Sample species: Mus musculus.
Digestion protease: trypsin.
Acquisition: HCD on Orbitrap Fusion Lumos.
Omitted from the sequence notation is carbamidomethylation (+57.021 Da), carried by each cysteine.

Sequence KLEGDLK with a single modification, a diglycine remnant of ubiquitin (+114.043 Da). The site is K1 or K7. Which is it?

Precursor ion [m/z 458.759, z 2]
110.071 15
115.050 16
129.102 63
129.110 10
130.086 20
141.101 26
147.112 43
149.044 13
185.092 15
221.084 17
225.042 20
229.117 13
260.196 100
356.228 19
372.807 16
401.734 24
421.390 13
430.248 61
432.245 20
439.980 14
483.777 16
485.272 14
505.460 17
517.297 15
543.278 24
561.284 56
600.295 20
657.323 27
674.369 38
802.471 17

Assigned site K1: K(+114.04)LEGDLK. Take y1 at 147.112, y2 at 260.196 and y5 at 561.284: this evidence fits K1 and not K7.

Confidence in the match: confident
Peak identities: 147.11: y1; 260.20: y2; 432.25: y4; 561.28: y5; 674.37: y6; 356.23: b2; 485.27: b3; 657.32: b5; 129.10: y1-18; 130.09: y1-17; 543.28: y5-18; 229.12: int. DL